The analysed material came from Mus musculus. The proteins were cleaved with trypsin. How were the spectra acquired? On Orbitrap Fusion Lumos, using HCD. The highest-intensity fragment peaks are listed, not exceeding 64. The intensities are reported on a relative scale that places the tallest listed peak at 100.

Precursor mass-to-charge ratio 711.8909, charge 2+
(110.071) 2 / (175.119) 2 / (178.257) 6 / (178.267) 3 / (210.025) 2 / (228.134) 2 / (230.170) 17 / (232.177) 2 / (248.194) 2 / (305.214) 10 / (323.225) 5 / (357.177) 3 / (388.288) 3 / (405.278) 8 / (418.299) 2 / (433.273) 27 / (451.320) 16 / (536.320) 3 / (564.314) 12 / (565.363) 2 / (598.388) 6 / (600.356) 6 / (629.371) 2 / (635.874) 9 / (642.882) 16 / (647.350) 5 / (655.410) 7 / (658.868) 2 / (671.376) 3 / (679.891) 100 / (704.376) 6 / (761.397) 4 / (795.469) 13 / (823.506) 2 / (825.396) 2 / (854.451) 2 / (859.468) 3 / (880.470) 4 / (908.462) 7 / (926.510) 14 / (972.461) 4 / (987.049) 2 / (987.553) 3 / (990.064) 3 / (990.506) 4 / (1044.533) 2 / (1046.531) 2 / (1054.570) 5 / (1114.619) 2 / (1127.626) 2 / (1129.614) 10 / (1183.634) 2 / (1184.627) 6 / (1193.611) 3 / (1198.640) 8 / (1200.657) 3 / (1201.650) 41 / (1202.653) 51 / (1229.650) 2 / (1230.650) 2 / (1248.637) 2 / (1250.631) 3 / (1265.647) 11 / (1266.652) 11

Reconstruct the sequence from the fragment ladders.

The uncharged mass of the precursor at m/z 711.8909 (2+) is 1421.767 Da.

The y-ion series, read from the C-terminus, with a start of 19.018 (water plus a proton):
y1 451.320: +432.302 = K(+304.21)
y2 598.388: +147.068 = F
y3 655.410: +57.022 = G
y5 859.468: +204.058 = a gap consistent with G + M(+15.99)
y6 990.506: +131.038 = M
Delta (MH+ - last y): 432.27 = Q with the terminal +304.21

Reading from the N-terminal end, the b series starts at a proton (1.007):
b1 433.273: +432.266 = Q with the terminal +304.21
b2 564.314: +131.041 = M
b(n) 825.396: +261.082 = a gap consistent with C(+57.02) + T, or M(+15.99) + N
b(n) 972.461: +147.065 = F
Taking water and the last b ion from MH+ leaves 432.30 = K(+304.21)

Result: (tmtpro)-QM[gap 204.058]GFK(tmtpro), incomplete where a mass is shown.

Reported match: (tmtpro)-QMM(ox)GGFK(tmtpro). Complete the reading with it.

204.058 Da is M(ox)G, whose residues add up to 204.057.
Calculated mass 1421.766 Da; observed 1421.767 Da.

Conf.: very high, 99%
Assignments: 305.21 = tag ion | 405.28 = a1 | 433.27 = b1 | 451.32 = y1 | 536.32 = a2 | 564.31 = b2 | 598.39 = y2 | 647.35 = b3-CH4SO | 655.41 = y3 | 679.89 = parent-CH4SO^2 | 704.38 = b4-CH4SO | 761.40 = b5-CH4SO | 795.47 = y5-CH4SO | 825.40 = b5 | 859.47 = y5 | 908.46 = b6-CH4SO | 926.51 = y6-CH4SO | 972.46 = b6 | 990.51 = y6